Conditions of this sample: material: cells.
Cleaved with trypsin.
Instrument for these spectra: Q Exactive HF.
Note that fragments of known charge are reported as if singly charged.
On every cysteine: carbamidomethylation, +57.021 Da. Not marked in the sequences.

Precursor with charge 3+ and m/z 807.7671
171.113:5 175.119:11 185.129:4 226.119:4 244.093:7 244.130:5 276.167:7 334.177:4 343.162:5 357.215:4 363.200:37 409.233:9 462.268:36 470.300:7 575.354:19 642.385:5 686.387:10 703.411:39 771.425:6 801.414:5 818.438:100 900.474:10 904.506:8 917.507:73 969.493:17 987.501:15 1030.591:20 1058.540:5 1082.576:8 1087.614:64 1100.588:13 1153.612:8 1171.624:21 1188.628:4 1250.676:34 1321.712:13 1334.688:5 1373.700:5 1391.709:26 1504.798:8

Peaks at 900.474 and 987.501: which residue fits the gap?
The gap amounts to 87.027; the matching residue is serine (S) at residue mass 87.032.

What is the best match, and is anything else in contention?
DKILTAEESLAYGLVDQIVSTR
P(correct): 0.99

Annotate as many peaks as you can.
mz,ion
175.119,y1
276.167,y2
363.200,y3
462.268,y4
575.354,y5
703.411,y6
818.438,y7
917.507,y8
1030.591,y9
1087.614,y10
1250.676,y11
1321.712,y12
244.130,b2
357.215,b3
470.300,b4
642.385,b6
771.425,b7
900.474,b8
987.501,b9
1100.588,b10
1171.624,b11
1334.688,b12
1391.709,b13
1504.798,b14
686.387,y6-NH3
801.414,y7-NH3
226.119,b2-H2O
969.493,b9-H2O
1082.576,b10-H2O
1373.700,b13-H2O
171.113,internal GL
185.129,internal LA
244.093,internal DQ
334.177,internal YGL
343.162,internal VDQ

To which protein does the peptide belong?
ATP-dependent Clp protease proteolytic subunit (clpP2, A0ABY3Z684), residues 200 to 221.

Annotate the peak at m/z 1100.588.
At m/z 1100.588 the ion is b10, which denotes the first 10 residues (DKILTAEESL), charge 1+.

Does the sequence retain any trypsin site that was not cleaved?
Missed sites: 1, after K2.